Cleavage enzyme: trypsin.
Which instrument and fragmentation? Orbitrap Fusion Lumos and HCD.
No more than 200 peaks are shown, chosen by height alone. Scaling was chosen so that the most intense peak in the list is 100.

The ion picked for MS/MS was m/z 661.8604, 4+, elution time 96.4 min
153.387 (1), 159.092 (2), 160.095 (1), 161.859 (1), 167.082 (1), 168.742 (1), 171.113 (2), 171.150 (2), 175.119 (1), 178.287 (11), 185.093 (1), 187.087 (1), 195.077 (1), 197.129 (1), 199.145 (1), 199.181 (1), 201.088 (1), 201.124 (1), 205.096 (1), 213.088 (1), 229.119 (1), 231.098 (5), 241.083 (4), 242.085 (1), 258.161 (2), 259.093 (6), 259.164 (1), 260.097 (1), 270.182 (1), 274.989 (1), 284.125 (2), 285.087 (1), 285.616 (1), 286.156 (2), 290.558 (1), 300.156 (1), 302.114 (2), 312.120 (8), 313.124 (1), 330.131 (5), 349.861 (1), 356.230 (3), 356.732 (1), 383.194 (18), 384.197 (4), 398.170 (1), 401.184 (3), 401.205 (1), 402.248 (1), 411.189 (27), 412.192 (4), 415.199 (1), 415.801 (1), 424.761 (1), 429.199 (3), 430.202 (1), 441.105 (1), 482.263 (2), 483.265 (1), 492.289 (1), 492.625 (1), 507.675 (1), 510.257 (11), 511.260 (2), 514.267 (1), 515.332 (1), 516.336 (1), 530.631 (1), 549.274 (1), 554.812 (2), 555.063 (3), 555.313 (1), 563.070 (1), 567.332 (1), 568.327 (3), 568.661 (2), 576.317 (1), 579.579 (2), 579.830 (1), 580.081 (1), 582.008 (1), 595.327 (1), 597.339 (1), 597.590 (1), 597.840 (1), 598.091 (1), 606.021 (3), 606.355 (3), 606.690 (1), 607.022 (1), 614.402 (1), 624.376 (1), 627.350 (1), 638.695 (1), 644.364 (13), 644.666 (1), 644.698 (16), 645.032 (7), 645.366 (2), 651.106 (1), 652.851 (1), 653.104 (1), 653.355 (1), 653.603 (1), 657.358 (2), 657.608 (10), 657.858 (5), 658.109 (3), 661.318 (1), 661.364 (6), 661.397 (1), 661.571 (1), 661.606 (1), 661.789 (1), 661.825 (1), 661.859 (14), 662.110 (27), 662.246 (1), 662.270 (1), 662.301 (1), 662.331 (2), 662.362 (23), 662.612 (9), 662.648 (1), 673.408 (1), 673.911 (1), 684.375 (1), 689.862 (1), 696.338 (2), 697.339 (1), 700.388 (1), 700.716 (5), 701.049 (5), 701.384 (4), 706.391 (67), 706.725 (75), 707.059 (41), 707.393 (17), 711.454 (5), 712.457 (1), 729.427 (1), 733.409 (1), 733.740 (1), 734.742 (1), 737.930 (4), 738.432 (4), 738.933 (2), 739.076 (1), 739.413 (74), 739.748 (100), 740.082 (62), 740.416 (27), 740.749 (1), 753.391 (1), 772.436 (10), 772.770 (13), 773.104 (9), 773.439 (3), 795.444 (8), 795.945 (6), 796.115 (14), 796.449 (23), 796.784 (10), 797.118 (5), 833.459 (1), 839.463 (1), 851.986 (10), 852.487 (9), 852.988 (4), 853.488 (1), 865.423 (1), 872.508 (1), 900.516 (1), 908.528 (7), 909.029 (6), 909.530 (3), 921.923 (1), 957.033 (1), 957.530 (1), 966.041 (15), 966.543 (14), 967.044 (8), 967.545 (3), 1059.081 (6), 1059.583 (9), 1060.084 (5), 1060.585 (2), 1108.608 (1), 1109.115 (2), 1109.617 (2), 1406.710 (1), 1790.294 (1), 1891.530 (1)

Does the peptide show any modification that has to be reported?
No, none to report.

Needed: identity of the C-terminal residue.
Arginine, symbol R.

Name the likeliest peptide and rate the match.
{"EEAVVWDILDEVIREHPVLLNR": "99%"}

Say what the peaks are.
175.12 is y1 | 402.25 is y3 | 515.33 is y4 | 614.40 is y5 | 711.45 is y6 | 356.23 is y6^2 | 424.76 is y7^2 | 567.33 is y9^2 | 673.41 is y11^2 | 737.93 is y12^2 | 492.29 is y12^3 | 795.44 is y13^2 | 530.63 is y13^3 | 851.99 is y14^2 | 568.33 is y14^3 | 908.53 is y15^2 | 606.02 is y15^3 | 966.04 is y16^2 | 644.36 is y16^3 | 1059.08 is y17^2 | 706.39 is y17^3 | 1108.61 is y18^2 | 739.41 is y18^3 | 772.44 is y19^3 | 579.58 is y19^4 | 796.12 is y20^3 | 597.34 is y20^4 | 259.09 is b2 | 330.13 is b3 | 429.20 is b4 | 957.03 is y16-H2O^2 | 957.53 is y16-NH3^2 | 241.08 is b2-H2O | 312.12 is b3-H2O | 411.19 is b4-H2O | 510.26 is b5-H2O | 696.34 is b6-H2O | 231.10 is a2 | 401.21 is a4 | 657.36 is precursor-H2O^4 | 657.61 is precursor-NH3^4 | 661.86 is precursor^4 | 171.11 is int AV | 171.15 is int VV-CO | 197.13 is int PV | 199.15 is int VV | 201.09 is int EA | 201.12 is int DI-CO | 229.12 is int DI | 258.16 is int VW-CO | 270.18 is int AVV | 286.16 is int VW | 300.16 is int EAV | 302.11 is int WD | 401.18 is int VWD | 415.20 is int WDI | 514.27 is int VWDI | 159.09 is immonium W | 160.10 is immonium W isotope | 242.09 is b2-H2O isotope | 259.16 is int VW-CO isotope | 260.10 is b2 isotope | 313.12 is b3-H2O isotope | 356.73 is y6^2 isotope | 412.19 is b4-H2O isotope | 430.20 is b4 isotope | 492.63 is y12^3 isotope | 511.26 is b5-H2O isotope | 568.66 is y14^3 isotope | 579.83 is y19^4 isotope | 580.08 is y19^4 2nd isotope | 597.59 is y20^4 isotope | 597.84 is y20^4 2nd isotope | 598.09 is y20^4 3rd isotope | 606.36 is y15^3 isotope | 606.69 is y15^3 2nd isotope | 607.02 is y15^3 3rd isotope | 644.70 is y16^3 isotope | 645.03 is y16^3 2nd isotope | 645.37 is y16^3 3rd isotope | 657.86 is precursor-NH3^4 isotope | 658.11 is precursor-NH3^4 2nd isotope | 662.11 is precursor^4 isotope | 673.91 is y11^2 isotope | 697.34 is b6-H2O isotope | 706.73 is y17^3 isotope | 707.06 is y17^3 2nd isotope | 707.39 is y17^3 3rd isotope | 712.46 is y6 isotope | 738.43 is y12^2 isotope | 738.93 is y12^2 2nd isotope | 739.75 is y18^3 isotope | 740.08 is y18^3 2nd isotope | 740.42 is y18^3 3rd isotope | 772.77 is y19^3 isotope | 773.10 is y19^3 2nd isotope | 773.44 is y19^3 3rd isotope | 795.95 is y13^2 isotope | 796.45 is y20^3 isotope | 796.78 is y20^3 2nd isotope | 797.12 is y20^3 3rd isotope | 852.49 is y14^2 isotope | 852.99 is y14^2 2nd isotope | 853.49 is y14^2 3rd isotope | 909.03 is y15^2 isotope | 909.53 is y15^2 2nd isotope | 966.54 is y16^2 isotope | 967.04 is y16^2 2nd isotope | 967.55 is y16^2 3rd isotope | 1059.58 is y17^2 isotope | 1060.08 is y17^2 2nd isotope | 1060.59 is y17^2 3rd isotope | 1109.12 is y18^2 isotope | 1109.62 is y18^2 2nd isotope